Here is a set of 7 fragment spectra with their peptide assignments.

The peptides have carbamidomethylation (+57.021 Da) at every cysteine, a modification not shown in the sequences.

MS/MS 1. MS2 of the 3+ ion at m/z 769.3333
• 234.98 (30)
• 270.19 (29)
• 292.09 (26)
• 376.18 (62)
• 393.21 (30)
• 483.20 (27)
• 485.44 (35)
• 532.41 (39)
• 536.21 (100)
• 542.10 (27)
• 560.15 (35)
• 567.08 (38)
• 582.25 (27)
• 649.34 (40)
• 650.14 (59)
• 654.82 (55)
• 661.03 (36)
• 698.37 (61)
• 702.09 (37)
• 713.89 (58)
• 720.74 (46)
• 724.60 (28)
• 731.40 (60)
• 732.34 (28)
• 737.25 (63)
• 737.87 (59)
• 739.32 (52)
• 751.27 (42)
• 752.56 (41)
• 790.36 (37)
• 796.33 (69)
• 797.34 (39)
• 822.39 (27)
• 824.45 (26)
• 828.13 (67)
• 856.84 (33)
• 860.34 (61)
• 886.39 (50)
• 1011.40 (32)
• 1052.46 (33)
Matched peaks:
y4	376.18
y5	536.21
y6	649.34
y7	796.33
y10	1052.46
b6	739.32
b9	1011.40
a5	582.25
y7 isotope	797.34
Best candidate: VM[+15.9949]SYIESGQQDGAQM[+15.9949]LCGGSR - probable
Error: +0.3 ppm; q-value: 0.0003; From protein: Aldehyde dehydrogenase (Acceptor) (Tery_2599, Q111M9)

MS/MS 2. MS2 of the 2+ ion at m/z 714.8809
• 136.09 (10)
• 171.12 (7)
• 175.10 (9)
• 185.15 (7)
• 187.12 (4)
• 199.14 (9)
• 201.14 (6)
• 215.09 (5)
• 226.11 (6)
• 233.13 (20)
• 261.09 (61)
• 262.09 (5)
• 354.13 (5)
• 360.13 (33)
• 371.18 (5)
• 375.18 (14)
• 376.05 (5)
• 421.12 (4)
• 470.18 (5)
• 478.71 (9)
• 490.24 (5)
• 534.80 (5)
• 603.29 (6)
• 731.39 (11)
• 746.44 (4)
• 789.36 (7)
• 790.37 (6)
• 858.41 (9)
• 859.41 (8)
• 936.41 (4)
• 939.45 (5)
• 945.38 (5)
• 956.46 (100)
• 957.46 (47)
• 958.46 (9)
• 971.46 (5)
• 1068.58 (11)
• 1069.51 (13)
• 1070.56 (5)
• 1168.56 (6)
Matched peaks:
y1	175.10
y3	375.18
y4	490.24
y5	603.29
y6	731.39
y8	956.46
y8 2+	478.71
y9	1069.51
y10	1168.56
b2	261.09
b3	360.13
a2	233.13
y3 isotope	376.05
y8 isotope	957.46
y9 isotope	1070.56
Best candidate: MEVIPQQLDSIR - secure
Error: +2.1 ppm; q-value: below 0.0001; From protein: Putative GAF sensor protein (Tery_3971, Q10XM8)

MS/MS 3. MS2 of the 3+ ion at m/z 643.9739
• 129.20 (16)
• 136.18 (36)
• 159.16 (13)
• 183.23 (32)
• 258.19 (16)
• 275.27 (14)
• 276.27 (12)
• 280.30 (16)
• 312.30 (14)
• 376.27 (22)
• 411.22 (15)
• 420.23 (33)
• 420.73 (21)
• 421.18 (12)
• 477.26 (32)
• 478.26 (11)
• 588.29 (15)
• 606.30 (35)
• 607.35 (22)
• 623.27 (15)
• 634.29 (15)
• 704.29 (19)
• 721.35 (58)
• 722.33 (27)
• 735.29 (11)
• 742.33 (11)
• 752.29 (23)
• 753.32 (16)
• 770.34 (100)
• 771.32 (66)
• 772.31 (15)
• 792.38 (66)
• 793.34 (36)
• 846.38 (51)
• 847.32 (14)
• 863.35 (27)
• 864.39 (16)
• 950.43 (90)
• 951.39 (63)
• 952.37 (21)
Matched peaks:
y2	275.27
y3	376.27
y4	477.26
y5	606.30
y6	721.35
y7	792.38
y8	863.35
y9	950.43
b6	770.34
y5-H2O	588.29
y6-NH3	704.29
b6-H2O	752.29
a6	742.33
y1-H2O or y2-H2O 2+	129.20
b2-H2O or y2-NH3	258.19
immonium Y	136.18
y4 isotope	478.26
y6 isotope	722.33
y7 isotope	793.34
y8 isotope	864.39
y9 isotope	951.39
Best candidate: FKEDSYPISAADETTQK - secure
Error: -0.2 ppm; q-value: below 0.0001; From protein: Peptidase M16C associated (Tery_1179, Q116N7)

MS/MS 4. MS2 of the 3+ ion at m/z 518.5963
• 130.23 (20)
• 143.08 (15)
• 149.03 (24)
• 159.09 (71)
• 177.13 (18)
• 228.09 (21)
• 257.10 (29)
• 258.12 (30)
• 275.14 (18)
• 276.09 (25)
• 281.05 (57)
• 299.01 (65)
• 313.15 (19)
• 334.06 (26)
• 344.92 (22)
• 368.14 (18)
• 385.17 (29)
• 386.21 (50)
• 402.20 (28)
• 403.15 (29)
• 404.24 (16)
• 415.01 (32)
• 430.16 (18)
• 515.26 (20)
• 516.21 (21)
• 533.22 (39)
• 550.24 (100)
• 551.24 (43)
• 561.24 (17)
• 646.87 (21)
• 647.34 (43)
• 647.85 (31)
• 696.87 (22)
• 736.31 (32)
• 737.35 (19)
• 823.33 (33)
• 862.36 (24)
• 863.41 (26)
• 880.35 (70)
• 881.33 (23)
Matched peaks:
y2	275.14
y3	403.15
y4	550.24
y5	736.31
y6	823.33
y7	880.35
b3	228.09
b6	561.24
y2-H2O	257.10
y2-NH3	258.12
y3-H2O	385.17
y7-H2O	862.36
y4-NH3 or a6	533.22
immonium W	159.09
y4 isotope	551.24
y5 isotope	737.35
y7 isotope	881.33
Best candidate: GGIEGFLGSWFQQK - secure
Error: -0.2 ppm; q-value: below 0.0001; From protein: Chaperone protein DnaJ (dnaJ, Q114R3)

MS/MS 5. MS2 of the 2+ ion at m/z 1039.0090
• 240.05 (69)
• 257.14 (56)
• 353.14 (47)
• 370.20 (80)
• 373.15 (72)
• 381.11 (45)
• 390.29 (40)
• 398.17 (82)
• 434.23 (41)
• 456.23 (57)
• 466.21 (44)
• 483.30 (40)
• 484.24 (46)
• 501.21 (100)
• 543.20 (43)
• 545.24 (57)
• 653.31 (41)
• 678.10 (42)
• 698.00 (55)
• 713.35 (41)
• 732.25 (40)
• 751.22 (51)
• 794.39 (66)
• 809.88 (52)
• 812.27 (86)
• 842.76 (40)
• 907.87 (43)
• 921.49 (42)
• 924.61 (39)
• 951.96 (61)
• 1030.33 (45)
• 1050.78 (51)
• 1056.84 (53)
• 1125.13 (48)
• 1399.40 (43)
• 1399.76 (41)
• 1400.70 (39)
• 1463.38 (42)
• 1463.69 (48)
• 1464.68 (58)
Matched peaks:
y4	434.23
y7	751.22
y9	921.49
y15	1463.69
y15 2+	732.25
b3	373.15
b4	501.21
b4-H2O	483.30
b4-NH3	484.24
precursor-H2O 2+	1030.33
Best candidate: LMQQLPAGGEMVAVM[+15.9949]ASEAK - probable
Error: -0.9 ppm; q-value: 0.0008

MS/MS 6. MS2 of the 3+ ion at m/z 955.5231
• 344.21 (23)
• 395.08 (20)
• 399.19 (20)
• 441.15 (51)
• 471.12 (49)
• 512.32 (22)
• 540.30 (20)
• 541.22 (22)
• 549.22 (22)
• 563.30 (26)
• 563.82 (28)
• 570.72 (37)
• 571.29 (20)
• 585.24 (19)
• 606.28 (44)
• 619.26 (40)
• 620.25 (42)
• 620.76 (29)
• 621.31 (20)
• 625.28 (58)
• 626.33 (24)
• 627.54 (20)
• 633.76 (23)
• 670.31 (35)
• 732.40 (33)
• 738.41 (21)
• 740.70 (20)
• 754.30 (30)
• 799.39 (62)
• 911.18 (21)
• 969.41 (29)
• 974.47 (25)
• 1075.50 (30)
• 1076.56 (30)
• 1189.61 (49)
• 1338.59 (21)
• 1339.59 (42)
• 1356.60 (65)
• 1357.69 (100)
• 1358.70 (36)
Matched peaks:
y5	619.26
y6	732.40
y8	974.47
y9	1075.50
y12	1356.60
b5	512.32
b9	969.41
y12-H2O or y24-H2O 2+	1338.59
Best candidate: GLPPFESIKPEDVVPAITELLTELEK - probable
Error: +0.1 ppm; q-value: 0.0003; From protein: oligopeptidase A (Tery_4649, Q10VV5)

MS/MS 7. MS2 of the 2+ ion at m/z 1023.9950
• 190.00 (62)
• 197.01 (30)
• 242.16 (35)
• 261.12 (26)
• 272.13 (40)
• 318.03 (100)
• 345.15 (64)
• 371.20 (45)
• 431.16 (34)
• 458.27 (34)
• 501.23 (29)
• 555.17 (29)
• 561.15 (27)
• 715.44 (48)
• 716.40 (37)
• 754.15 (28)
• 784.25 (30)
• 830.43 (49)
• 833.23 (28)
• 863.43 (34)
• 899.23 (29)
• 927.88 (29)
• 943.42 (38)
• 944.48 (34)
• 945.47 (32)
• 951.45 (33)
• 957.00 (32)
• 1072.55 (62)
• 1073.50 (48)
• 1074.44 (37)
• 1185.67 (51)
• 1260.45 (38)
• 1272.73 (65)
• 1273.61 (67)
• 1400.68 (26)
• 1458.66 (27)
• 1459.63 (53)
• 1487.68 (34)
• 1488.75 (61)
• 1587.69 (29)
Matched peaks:
y9	945.47
y10	1073.50
y13	1458.66
b2	261.12
b11	1272.73
a5	561.15
y10 isotope	1074.44
Best candidate: YPVTQAQWQAVMGNNPSR - probable
Error: +0.6 ppm; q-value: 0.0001; From protein: Sulfatase-modifying factor enzyme-like domain-containing protein (Tery_2415, Q112E2)

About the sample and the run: Organism: Trichodesmium erythraeum IMS101. Experimental condition: strain: IMS101. The enzyme used for digestion was trypsin. Instrument: Orbitrap Fusion. Fragment m/z values are accurate only to about 0.5.